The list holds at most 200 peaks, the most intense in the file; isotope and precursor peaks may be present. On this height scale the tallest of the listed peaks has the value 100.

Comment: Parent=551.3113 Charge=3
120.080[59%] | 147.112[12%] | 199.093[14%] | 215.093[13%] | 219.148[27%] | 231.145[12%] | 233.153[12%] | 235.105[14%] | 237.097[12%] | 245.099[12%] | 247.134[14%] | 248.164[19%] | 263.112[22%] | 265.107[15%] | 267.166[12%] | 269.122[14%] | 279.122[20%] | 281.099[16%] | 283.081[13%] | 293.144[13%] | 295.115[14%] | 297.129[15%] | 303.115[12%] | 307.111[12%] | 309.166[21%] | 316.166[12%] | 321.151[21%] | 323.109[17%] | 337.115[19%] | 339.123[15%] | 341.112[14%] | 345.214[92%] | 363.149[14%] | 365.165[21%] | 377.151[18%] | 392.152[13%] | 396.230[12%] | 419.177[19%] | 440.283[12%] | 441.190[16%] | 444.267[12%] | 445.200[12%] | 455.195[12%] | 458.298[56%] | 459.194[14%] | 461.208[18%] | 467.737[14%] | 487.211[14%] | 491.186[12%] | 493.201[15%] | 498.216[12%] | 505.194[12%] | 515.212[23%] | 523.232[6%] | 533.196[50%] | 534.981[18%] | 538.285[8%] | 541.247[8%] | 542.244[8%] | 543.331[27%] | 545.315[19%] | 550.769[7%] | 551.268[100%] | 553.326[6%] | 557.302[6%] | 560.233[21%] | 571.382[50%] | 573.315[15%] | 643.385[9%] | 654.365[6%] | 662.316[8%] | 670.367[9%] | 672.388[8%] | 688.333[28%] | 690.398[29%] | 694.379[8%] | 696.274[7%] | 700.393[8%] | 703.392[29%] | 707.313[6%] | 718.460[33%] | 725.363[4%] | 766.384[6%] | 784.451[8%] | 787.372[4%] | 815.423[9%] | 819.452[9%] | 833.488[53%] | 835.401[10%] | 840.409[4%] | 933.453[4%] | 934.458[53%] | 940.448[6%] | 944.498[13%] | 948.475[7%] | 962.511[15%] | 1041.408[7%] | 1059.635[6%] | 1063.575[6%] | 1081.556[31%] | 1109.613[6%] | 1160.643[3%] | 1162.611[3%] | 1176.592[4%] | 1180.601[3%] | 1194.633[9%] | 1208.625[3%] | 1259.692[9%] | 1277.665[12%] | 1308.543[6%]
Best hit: FVKPAFEDFILPTK - very high
PTMs: none
Precursor error: +6.0 ppm
Matched intensity: 41%
Bonds covered: 11 of 13
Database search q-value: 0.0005
Stretches of unproven order: F1-V2, P4-A5
Annotation:
ion	m/z
y1	147.112
y2	248.164
y3	345.214
y4	458.298
y5	571.382
y6	718.460
y7	833.488
y8	962.511
y9	1109.613
y11	1277.665
y12^2+	703.392
b5	543.331
b6	690.398
b7	819.452
b8	934.458
b8^2+	467.737
b9	1081.556
b10	1194.633
b11^2+	654.365
y4-H2O	440.283
y8-H2O	944.498
y10-H2O	1162.611
y11-H2O	1259.692
b6-H2O	672.388
b10-H2O	1176.592
b12-NH3^2+	694.379
a2	219.148
precursor-H2O^3+	545.315
internal-PAF	316.166
internal-PAFED	560.233
F immonium	120.080

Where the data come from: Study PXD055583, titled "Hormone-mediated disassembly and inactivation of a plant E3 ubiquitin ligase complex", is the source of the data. Species: Arabidopsis thaliana. Proteins were cut into peptides with trypsin. Measurements were performed with TripleTOF 5600 as the instrument.